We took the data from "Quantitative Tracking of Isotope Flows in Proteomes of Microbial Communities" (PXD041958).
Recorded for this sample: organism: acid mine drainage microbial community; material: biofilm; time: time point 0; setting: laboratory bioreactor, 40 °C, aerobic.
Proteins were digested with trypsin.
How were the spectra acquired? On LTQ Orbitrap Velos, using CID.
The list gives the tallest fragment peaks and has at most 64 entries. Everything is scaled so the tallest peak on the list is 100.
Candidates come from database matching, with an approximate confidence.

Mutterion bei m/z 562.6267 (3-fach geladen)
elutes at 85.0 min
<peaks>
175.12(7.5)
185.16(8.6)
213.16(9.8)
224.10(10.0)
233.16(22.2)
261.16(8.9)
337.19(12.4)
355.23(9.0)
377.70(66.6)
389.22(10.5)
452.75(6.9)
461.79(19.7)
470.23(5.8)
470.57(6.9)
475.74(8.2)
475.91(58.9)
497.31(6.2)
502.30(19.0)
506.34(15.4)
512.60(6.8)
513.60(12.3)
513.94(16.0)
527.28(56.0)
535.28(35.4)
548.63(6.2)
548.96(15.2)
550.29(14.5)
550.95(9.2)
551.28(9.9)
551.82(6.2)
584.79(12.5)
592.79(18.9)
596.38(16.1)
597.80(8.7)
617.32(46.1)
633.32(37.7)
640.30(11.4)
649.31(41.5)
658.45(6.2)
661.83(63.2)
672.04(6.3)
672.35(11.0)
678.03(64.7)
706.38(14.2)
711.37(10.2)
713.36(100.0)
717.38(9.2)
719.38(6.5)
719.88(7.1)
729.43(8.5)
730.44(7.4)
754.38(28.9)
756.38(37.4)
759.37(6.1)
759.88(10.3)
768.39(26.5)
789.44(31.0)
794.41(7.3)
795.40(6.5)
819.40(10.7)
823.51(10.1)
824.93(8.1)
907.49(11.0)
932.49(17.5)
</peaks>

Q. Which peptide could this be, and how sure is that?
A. FLKEDWIHDLVDR
Probability: 0.99
Alternatives: none in contention

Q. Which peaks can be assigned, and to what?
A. y1 = 175.12 | internal LV-CO = 185.16 | internal LV = 213.16 | a2 = 233.16 | b2 = 261.16 | y6^2 = 377.70 | y3 = 389.22 | y11^3 = 475.91 | y4 = 502.30 | y12^3 = 513.60 | y12^3 iso1 = 513.94 | y8^2 = 527.28 | b8^2 = 535.28 | y9^2 = 584.79 | b9^2 = 592.79 | y5 = 617.32 | b5 = 633.32 | y10-H2O^2 = 640.30 | y10^2 = 649.31 | y11^2 = 713.36 | y6 = 754.38 | b12^2 = 756.38 | b6 = 819.40 | b7 = 932.49